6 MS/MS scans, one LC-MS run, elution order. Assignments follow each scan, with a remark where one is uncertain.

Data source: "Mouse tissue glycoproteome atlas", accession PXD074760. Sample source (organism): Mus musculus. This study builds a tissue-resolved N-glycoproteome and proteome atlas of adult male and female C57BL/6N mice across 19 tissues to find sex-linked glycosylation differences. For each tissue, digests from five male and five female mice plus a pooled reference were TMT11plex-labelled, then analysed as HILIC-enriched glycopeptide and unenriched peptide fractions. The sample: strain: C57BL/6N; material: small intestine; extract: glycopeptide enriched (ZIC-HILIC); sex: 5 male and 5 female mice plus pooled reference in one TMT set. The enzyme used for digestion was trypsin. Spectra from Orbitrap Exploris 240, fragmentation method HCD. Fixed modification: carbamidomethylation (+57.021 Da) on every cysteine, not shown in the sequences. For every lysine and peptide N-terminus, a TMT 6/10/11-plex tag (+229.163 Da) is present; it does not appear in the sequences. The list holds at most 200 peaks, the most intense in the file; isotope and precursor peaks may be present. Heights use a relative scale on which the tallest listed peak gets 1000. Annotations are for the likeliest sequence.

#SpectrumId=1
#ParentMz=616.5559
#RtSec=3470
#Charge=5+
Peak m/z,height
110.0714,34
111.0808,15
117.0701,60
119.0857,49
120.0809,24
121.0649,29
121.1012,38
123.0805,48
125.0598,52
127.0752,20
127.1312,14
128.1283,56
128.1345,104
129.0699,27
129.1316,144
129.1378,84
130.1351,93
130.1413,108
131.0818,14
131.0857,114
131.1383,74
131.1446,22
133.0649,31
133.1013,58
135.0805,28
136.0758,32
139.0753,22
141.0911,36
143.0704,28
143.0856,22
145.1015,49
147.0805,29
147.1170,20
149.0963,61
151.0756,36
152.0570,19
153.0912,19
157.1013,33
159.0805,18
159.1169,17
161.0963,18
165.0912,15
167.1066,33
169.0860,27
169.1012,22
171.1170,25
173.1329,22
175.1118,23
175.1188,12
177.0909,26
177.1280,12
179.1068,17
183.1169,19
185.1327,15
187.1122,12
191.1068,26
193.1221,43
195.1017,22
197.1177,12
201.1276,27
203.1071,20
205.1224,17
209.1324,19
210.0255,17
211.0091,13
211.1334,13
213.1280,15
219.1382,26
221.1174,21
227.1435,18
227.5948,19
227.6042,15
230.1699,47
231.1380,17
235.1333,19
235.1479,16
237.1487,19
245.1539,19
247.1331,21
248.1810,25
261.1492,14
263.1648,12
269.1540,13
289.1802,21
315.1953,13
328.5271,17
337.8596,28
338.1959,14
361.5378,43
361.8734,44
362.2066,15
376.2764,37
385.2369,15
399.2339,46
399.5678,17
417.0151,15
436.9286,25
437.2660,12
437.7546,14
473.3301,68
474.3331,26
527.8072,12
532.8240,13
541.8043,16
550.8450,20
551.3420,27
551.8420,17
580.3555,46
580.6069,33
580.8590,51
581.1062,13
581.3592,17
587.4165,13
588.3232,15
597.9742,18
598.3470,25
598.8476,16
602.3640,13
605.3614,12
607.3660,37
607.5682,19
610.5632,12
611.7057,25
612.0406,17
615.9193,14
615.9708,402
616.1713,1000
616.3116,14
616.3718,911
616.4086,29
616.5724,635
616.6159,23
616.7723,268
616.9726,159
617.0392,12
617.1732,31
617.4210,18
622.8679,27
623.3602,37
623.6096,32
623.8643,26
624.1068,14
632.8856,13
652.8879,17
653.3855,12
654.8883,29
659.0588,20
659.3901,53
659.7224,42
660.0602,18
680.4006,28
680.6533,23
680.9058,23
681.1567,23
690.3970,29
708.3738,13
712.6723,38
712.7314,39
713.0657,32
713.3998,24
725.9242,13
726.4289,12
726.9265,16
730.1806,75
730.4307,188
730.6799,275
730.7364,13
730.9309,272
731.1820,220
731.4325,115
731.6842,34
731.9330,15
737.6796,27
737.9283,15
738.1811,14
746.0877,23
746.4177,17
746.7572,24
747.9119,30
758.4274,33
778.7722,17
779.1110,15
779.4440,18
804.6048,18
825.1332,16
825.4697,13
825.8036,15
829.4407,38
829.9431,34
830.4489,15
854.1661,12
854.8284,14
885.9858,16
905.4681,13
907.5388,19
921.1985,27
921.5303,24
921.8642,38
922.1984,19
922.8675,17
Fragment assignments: no assignments
Putative peptide: not identified

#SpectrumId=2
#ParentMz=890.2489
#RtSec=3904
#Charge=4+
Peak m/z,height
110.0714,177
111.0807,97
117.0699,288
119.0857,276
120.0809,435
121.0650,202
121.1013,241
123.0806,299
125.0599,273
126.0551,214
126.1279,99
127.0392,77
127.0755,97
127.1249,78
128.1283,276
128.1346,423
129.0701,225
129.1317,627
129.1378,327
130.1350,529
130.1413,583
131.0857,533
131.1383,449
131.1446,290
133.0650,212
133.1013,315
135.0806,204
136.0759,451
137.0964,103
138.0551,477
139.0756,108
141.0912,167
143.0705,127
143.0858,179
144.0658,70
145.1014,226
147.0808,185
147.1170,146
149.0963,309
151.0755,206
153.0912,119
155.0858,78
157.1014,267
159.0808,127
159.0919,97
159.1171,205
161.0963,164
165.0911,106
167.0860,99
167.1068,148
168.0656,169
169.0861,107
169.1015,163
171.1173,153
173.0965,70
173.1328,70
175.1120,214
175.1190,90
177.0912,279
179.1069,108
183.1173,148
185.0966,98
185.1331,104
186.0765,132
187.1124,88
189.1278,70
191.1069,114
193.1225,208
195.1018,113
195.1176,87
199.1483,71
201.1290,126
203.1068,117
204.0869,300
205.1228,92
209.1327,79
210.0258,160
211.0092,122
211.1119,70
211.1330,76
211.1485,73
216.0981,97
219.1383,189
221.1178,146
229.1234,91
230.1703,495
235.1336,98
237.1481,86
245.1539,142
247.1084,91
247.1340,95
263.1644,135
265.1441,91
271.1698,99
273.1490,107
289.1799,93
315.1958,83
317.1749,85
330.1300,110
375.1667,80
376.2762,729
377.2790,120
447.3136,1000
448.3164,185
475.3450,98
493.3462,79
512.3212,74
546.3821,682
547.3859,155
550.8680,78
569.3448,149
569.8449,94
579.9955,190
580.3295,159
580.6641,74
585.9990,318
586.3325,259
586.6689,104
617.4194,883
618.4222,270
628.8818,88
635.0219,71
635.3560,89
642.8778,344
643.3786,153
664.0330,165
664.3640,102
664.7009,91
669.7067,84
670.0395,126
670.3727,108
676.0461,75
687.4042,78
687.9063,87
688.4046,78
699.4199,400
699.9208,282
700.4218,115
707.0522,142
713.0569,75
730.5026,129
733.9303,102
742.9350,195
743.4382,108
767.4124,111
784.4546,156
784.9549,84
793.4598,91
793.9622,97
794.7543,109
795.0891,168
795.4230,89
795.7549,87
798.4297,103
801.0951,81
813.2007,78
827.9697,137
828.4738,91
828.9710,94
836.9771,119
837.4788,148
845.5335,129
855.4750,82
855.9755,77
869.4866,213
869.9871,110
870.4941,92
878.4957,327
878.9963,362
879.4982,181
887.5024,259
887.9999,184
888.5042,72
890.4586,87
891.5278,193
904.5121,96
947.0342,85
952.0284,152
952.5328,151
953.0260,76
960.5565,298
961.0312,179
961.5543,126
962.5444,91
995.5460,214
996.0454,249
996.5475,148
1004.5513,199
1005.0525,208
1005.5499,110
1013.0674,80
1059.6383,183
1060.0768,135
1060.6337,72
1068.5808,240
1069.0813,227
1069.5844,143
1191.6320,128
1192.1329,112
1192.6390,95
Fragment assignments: 376.2762: y1 +K | 447.3136: y2 +A | 546.3821: y3 +V | 617.4194: y4 +A | 730.5026: y5 +I | 845.5335: y6 +D | 960.5565: y7 +D | 569.3448: b6++ | 642.8778: b7++ +F | 699.4199: b8++ +I | 742.9350: b9++ +S | 793.4598: b10++ +T | 836.9771: b11++ +S | 887.5024: b12++ +T | 961.0312: b13++ +F | 1004.5513: b14++ +S | 670.0395: b14+++ | 1068.5808: b15++ +Q | 733.9303: b9-H2O++ | 784.4546: b10-H2O++ | 827.9697: b11-H2O++ | 878.4957: b12-H2O++ | 952.0284: b13-H2O++ | 995.5460: b14-H2O++ | 1191.6320: b17-H2O++ | 216.0981: internal SQ | 330.1300: internal VDD | 110.0714: Imm-H | 120.0809: Imm-F | 136.0759: Imm-Y | 230.1703: whole tag | 126.1279: tag reporter | 127.1249: tag reporter | 128.1283: tag reporter | 128.1346: tag reporter | 129.1317: tag reporter | 129.1378: tag reporter | 130.1350: tag reporter | 130.1413: tag reporter | 131.1383: tag reporter | 131.1446: tag reporter | 377.2790: y1 13C | 448.3164: y2 13C | 547.3859: y3 13C | 569.8449: b6++ 13C | 618.4222: y4 13C | 643.3786: b7++ 13C | 670.3727: b14+++ 13C | 699.9208: b8++ 13C | 700.4218: b8++ 13C2 | 743.4382: b9++ 13C | 784.9549: b10-H2O++ 13C | 793.9622: b10++ 13C | 828.4738: b11-H2O++ 13C | 828.9710: b11-H2O++ 13C2 | 837.4788: b11++ 13C | 878.9963: b12-H2O++ 13C | 879.4982: b12-H2O++ 13C2 | 887.9999: b12++ 13C | 888.5042: b12++ 13C2 | 952.5328: b13-H2O++ 13C | 953.0260: b13-H2O++ 13C2 | 961.5543: y7 13C | 996.0454: b14-H2O++ 13C | 996.5475: b14-H2O++ 13C2 | 1005.0525: b14++ 13C | 1005.5499: b14++ 13C2 | 1069.0813: b15++ 13C | 1069.5844: b15++ 13C2 | 1192.1329: b17-H2O++ 13C | 1192.6390: b17-H2O++ 13C2
Putative peptide: GKQIHN[Deamidated]FISTSTFSQYTVVDDIAVAK 0.60; alternatively GKQ[Deamidated]IHNFISTSTFSQYTVVDDIAVAK 0.35
The site of the modification is ambiguous.
Taxon: Mus musculus

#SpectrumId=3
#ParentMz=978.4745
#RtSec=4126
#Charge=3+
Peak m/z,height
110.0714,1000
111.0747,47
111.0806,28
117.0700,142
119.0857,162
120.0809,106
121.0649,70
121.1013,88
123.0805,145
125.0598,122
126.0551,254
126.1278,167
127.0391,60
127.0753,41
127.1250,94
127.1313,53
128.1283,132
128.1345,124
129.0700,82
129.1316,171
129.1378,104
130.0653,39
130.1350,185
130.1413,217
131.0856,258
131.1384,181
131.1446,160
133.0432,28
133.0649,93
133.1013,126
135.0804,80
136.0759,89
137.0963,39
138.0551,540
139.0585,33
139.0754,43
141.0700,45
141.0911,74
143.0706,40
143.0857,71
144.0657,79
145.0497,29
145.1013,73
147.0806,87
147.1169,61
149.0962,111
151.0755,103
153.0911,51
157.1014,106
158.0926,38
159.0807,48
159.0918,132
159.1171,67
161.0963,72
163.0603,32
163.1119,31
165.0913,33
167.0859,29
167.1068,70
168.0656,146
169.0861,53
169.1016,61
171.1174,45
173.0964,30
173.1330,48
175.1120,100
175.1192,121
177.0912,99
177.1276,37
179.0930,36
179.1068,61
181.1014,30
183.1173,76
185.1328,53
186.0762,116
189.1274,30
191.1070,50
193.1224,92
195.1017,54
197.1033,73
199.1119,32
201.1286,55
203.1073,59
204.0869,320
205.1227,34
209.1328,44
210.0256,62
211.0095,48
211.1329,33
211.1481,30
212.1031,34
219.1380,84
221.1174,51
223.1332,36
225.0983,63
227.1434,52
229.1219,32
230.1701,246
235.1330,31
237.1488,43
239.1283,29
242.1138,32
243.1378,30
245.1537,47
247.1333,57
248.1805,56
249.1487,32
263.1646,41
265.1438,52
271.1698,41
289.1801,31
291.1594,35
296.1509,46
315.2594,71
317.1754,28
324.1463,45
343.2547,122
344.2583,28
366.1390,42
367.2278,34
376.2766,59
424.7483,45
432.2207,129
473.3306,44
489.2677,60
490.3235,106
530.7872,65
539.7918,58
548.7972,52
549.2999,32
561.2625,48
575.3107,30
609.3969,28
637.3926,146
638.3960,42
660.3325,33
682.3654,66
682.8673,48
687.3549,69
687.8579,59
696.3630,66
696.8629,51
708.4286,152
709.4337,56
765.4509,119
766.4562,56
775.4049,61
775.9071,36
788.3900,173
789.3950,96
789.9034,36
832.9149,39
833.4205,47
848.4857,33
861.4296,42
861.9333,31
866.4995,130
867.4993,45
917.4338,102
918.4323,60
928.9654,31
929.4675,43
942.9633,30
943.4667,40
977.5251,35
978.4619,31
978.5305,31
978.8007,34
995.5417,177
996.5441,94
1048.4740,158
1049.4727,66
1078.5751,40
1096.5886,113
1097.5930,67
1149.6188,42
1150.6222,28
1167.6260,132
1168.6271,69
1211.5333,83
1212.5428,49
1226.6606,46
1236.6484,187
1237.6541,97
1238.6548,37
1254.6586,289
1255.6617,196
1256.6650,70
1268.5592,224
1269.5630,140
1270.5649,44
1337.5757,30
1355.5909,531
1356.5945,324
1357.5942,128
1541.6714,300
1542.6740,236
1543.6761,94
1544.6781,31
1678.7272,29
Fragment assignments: 175.1192: y1 +R | 432.2207: y4 +AGE | 561.2625: y5 +E | 660.3325: y6 +V | 788.3900: y8 +GA | 917.4338: y9 +E | 1048.4740: y10 +M | 1211.5333: y11 +Y | 1268.5592: y12 +G | 1355.5909: y13 +S | 1541.6714: y14 +W | 1678.7272: y15 +H | 343.2547: b1 +I | 490.3235: b2 +F | 637.3926: b3 +F | 708.4286: b4 +A | 765.4509: b5 +G | 866.4995: b6 +T | 995.5417: b7 +E | 1096.5886: b8 +T | 1167.6260: b9 +A | 1254.6586: b10 +S | 696.3630: b11++ +H | 832.9149: b13++ +WS | 861.4296: b14++ +G | 942.9633: b15++ +Y | 158.0926: y1-NH3 | 1337.5757: y13-H2O | 848.4857: b6-H2O | 1078.5751: b8-H2O | 1149.6188: b9-H2O | 1236.6484: b10-H2O | 687.3549: b11-H2O++ | 315.2594: a1 | 609.3969: a3 | 1226.6606: a10 | 197.1033: internal SH-CO | 225.0983: internal SH | 296.1509: internal HW-CO | 324.1463: internal HW | 110.0714: Imm-H | 120.0809: Imm-F | 136.0759: Imm-Y | 159.0918: Imm-W | 230.1701: whole tag | 126.1278: tag reporter | 127.1250: tag reporter | 127.1313: tag reporter | 128.1283: tag reporter | 128.1345: tag reporter | 129.1316: tag reporter | 129.1378: tag reporter | 130.1350: tag reporter | 130.1413: tag reporter | 131.1384: tag reporter | 131.1446: tag reporter | 111.0747: Imm-H 13C | 344.2583: b1 13C | 638.3960: b3 13C | 687.8579: b11-H2O++ 13C | 696.8629: b11++ 13C | 709.4337: b4 13C | 766.4562: b5 13C | 789.3950: y8 13C | 833.4205: b13++ 13C | 861.9333: b14++ 13C | 867.4993: b6 13C | 918.4323: y9 13C | 943.4667: b15++ 13C | 996.5441: b7 13C | 1049.4727: y10 13C | 1097.5930: b8 13C | 1150.6222: b9-H2O 13C | 1168.6271: b9 13C | 1212.5428: y11 13C | 1237.6541: b10-H2O 13C | 1238.6548: b10-H2O 13C2 | 1255.6617: b10 13C | 1256.6650: b10 13C2 | 1269.5630: y12 13C | 1270.5649: y12 13C2 | 1356.5945: y13 13C | 1357.5942: y13 13C2 | 1542.6740: y14 13C | 1543.6761: y14 13C2 | 1544.6781: y14 13C3
Putative peptide: IFFAGTETASHWSGYMEGAVEAGER isolated at M+1 0.99
Modifications: only the fixed ones | Explained intensity: 57% | Taxon: Mus musculus

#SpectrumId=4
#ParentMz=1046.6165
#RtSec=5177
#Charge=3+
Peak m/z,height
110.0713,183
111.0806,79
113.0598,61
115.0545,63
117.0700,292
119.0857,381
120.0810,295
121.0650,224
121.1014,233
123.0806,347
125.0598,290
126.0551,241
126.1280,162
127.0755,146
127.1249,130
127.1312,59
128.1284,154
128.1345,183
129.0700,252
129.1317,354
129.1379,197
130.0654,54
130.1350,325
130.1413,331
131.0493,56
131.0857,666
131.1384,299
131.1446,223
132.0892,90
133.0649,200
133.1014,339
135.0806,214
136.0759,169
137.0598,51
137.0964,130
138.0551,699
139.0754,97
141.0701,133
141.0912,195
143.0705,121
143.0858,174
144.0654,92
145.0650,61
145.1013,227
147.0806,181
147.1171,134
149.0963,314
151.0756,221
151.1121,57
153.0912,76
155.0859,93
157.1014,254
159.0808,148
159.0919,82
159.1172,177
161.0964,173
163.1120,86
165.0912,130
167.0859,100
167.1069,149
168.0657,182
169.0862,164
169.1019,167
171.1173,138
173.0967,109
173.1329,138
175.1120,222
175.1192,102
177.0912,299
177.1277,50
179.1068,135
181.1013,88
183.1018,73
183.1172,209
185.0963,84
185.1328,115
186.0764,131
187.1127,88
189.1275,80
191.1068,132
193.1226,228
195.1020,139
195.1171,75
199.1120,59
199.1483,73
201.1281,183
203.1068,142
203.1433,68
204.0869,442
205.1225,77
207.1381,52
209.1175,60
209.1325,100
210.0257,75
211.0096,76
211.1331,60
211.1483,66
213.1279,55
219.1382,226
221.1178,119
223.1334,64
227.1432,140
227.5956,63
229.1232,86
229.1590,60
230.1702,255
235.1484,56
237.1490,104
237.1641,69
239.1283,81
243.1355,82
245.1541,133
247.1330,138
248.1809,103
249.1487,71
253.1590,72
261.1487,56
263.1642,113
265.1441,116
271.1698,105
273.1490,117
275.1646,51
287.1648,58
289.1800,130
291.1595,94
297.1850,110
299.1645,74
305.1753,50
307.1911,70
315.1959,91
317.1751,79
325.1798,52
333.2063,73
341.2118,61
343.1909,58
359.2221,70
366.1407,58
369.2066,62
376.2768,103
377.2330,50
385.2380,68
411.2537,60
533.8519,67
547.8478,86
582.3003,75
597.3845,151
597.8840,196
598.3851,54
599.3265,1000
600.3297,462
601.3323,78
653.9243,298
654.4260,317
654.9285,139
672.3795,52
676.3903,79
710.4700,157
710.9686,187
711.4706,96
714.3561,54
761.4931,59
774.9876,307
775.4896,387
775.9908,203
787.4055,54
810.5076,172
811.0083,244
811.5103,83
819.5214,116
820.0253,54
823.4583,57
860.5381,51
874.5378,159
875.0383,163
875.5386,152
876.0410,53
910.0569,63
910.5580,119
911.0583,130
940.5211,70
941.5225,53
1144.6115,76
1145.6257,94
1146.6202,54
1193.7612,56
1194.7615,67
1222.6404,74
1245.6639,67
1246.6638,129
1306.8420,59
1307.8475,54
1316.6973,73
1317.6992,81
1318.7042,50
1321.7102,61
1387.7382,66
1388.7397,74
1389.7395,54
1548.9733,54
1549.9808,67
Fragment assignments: 175.1192: y1 +R | 599.3265: y5 | 714.3561: y6 +D | 940.5211: y8 +II | 1144.6115: y10 +GF | 1245.6639: y11 +T | 1316.6973: y12 +A | 1387.7382: y13 +A | 547.8478: b9++ | 1193.7612: b10 +V | 597.3845: b10++ | 1306.8420: b11 +L | 653.9243: b11++ | 710.4700: b12++ +L | 1548.9733: b13 +E | 774.9876: b13++ | 810.5076: b14++ +A | 874.5378: b15++ +Q | 910.0569: b16++ +A | 582.3003: y5-NH3 | 120.0810: Imm-F | 230.1702: whole tag | 126.1280: tag reporter | 127.1249: tag reporter | 127.1312: tag reporter | 128.1284: tag reporter | 128.1345: tag reporter | 129.1317: tag reporter | 129.1379: tag reporter | 130.1350: tag reporter | 130.1413: tag reporter | 131.1384: tag reporter | 131.1446: tag reporter | 597.8840: b10++ 13C | 598.3851: b10++ 13C2 | 600.3297: y5 13C | 601.3323: y5 13C2 | 654.4260: b11++ 13C | 654.9285: b11++ 13C2 | 710.9686: b12++ 13C | 711.4706: b12++ 13C2 | 775.4896: b13++ 13C | 775.9908: b13++ 13C2 | 811.0083: b14++ 13C | 811.5103: b14++ 13C2 | 875.0383: b15++ 13C | 875.5386: b15++ 13C2 | 876.0410: b15++ 13C3 | 910.5580: b16++ 13C | 911.0583: b16++ 13C2 | 941.5225: y8 13C | 1194.7615: b10 13C | 1246.6638: y11 13C | 1307.8475: b11 13C | 1317.6992: y12 13C | 1318.7042: y12 13C2 | 1388.7397: y13 13C | 1389.7395: y13 13C2 | 1549.9808: b13 13C
Putative peptide: GVLRPGTALVLLEAQAATGFIIDPVNNR isolated at M+3 0.85
Modifications: only the fixed ones | Explained intensity: 35% | Taxon: Mus musculus

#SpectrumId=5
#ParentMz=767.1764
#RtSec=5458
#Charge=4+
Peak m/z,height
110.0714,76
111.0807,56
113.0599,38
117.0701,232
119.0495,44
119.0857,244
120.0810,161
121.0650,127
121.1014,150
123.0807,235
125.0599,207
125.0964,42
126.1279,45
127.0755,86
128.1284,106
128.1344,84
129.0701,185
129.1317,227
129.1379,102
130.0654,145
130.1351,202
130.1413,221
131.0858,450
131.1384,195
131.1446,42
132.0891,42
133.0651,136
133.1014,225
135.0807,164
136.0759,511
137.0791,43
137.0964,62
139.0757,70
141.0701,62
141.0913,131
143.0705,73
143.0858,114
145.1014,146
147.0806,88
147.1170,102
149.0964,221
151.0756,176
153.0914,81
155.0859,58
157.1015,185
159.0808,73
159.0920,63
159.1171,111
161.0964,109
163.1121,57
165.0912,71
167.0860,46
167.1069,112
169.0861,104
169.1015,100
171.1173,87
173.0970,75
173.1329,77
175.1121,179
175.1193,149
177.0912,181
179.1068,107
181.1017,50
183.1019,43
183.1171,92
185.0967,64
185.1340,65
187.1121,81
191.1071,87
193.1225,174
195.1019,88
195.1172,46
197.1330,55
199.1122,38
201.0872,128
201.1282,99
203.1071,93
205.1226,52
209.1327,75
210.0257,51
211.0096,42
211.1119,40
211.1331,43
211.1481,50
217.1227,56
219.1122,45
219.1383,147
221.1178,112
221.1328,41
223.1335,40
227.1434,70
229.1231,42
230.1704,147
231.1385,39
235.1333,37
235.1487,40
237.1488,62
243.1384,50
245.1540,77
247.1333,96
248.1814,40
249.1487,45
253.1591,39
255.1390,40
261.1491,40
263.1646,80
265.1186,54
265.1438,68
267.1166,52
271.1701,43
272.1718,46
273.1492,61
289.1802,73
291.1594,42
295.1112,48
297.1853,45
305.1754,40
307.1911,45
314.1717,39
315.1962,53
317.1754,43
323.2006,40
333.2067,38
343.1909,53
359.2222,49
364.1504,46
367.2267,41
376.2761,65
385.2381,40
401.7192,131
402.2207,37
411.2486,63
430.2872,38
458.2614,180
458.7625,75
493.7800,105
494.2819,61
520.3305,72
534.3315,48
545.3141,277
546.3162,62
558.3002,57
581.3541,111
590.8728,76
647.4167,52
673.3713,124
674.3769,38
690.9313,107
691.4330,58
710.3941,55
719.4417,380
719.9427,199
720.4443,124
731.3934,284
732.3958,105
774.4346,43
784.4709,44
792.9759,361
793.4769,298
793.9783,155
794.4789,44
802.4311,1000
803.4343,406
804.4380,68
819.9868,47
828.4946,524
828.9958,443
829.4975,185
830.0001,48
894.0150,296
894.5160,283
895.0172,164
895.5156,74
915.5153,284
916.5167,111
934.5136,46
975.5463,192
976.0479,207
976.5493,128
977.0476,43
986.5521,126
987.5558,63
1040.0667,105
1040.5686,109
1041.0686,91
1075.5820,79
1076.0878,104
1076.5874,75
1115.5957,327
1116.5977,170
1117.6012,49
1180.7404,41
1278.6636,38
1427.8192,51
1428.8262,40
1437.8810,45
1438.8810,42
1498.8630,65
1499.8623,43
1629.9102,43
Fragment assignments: 175.1193: y1 +R | 411.2486: y3 +HV | 581.3541: y5 +GI | 710.3941: y6 +E | 534.3315: y7++ +K | 1180.7404: y8 +L | 590.8728: y8++ | 647.4167: y9++ +L | 690.9313: y10++ +S | 1437.8810: y11 +G | 719.4417: y11++ | 792.9759: y12++ +F | 828.4946: y13++ +A | 894.0150: y14++ +M | 975.5463: y15++ +Y | 1040.0667: y16++ +E | 1075.5820: y17++ +A | 430.2872: b2 +TV | 545.3141: b3 +D | 731.3934: b4 +W | 802.4311: b5 +A | 915.5153: b6 +L | 986.5521: b7 +A | 1115.5957: b8 +E | 1278.6636: b9 +Y | 819.9868: y13-NH3++ | 774.4346: a5 | 201.0872: internal AE | 219.1122: internal AF | 267.1166: internal YM-CO | 295.1112: internal YM | 314.1717: internal LAE | 364.1504: internal AEY | 110.0714: Imm-H | 120.0810: Imm-F | 136.0759: Imm-Y | 159.0920: Imm-W | 230.1704: whole tag | 126.1279: tag reporter | 128.1284: tag reporter | 128.1344: tag reporter | 129.1317: tag reporter | 129.1379: tag reporter | 130.1351: tag reporter | 130.1413: tag reporter | 131.1384: tag reporter | 131.1446: tag reporter | 137.0791: Imm-Y 13C | 546.3162: b3 13C | 691.4330: y10++ 13C | 719.9427: y11++ 13C | 720.4443: y11++ 13C2 | 732.3958: b4 13C | 793.4769: y12++ 13C | 793.9783: y12++ 13C2 | 794.4789: y12++ 13C3 | 803.4343: b5 13C | 804.4380: b5 13C2 | 828.9958: y13++ 13C | 829.4975: y13++ 13C2 | 830.0001: y13++ 13C3 | 894.5160: y14++ 13C | 895.0172: y14++ 13C2 | 895.5156: y14++ 13C3 | 916.5167: b6 13C | 976.0479: y15++ 13C | 976.5493: y15++ 13C2 | 977.0476: y15++ 13C3 | 987.5558: b7 13C | 1040.5686: y16++ 13C | 1041.0686: y16++ 13C2 | 1076.0878: y17++ 13C | 1076.5874: y17++ 13C2 | 1116.5977: b8 13C | 1117.6012: b8 13C2 | 1438.8810: y11 13C
Putative peptide: TVDWALAEYMAFGSLLKEGIHVR isolated at M+1 0.99
Modifications: only the fixed ones | Explained intensity: 52%

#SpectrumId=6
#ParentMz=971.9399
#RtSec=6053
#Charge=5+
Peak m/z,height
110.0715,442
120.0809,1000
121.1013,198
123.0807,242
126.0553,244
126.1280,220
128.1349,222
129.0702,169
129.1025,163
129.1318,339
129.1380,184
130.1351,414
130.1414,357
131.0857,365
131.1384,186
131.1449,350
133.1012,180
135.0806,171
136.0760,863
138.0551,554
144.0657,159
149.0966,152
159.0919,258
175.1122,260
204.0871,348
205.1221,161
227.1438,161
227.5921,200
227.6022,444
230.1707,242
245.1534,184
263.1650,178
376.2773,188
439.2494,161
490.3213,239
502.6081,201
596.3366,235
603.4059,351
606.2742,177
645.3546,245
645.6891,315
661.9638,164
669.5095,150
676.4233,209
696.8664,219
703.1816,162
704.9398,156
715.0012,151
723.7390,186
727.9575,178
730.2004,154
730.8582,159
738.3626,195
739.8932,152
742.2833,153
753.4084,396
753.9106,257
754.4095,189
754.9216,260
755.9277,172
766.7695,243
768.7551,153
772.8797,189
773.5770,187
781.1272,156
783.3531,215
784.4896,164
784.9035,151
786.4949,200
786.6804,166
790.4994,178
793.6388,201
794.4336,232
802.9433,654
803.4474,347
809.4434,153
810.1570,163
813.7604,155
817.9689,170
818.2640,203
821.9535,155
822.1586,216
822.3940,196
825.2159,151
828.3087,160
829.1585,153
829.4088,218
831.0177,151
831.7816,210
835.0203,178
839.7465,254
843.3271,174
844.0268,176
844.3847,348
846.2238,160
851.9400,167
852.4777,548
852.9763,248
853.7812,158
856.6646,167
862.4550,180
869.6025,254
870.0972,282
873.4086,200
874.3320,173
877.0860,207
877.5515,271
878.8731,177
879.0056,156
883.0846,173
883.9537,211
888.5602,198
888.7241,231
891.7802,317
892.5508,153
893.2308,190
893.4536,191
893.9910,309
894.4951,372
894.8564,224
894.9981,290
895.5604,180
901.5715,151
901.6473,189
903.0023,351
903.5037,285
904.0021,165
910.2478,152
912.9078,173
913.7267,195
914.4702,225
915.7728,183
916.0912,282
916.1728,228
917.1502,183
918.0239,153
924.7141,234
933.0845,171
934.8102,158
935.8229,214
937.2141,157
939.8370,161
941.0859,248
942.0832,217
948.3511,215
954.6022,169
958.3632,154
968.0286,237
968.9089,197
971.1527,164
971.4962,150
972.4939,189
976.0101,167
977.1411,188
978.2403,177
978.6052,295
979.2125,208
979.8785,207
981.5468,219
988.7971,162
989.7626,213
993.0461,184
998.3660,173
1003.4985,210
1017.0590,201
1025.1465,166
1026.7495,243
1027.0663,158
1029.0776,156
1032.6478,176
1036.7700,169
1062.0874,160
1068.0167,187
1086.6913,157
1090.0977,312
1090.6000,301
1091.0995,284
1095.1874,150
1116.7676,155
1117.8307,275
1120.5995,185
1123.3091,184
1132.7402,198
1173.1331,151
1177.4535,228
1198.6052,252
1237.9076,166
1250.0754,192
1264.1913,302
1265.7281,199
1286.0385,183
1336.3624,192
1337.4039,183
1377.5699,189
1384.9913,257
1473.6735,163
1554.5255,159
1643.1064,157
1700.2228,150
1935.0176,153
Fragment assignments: 376.2773: y1 +K | 490.3213: y2 +N | 603.4059: y3 +L | 606.2742: b3 +SEC | 696.8664: b8++ | 753.4084: b9++ +L | 802.9433: b10++ +V | 852.4777: b11++ +V | 903.0023: b12++ +T | 1090.0977: b16++ | 794.4336: b10-NH3++ | 893.9910: b12-H2O++ | 894.4951: b12-NH3++ | 968.0286: b13-NH3++ | 1017.0590: b14-H2O++ | 110.0715: Imm-H | 120.0809: Imm-F | 136.0760: Imm-Y | 230.1707: whole tag | 126.1280: tag reporter | 128.1349: tag reporter | 129.1318: tag reporter | 129.1380: tag reporter | 130.1351: tag reporter | 130.1414: tag reporter | 131.1384: tag reporter | 131.1449: tag reporter | 753.9106: b9++ 13C | 754.4095: b9++ 13C2 | 803.4474: b10++ 13C | 852.9763: b11++ 13C | 894.9981: b12-NH3++ 13C | 903.5037: b12++ 13C | 904.0021: b12++ 13C2 | 1090.6000: b16++ 13C | 1091.0995: b16++ 13C2
Putative peptide: SECTKAEQLVVTFVAGYIAGVFCAIVSHPADSVVSVLNK isolated at M+2 0.90
Modifications: only the fixed ones | Explained intensity: 27% | Taxon: Mus musculus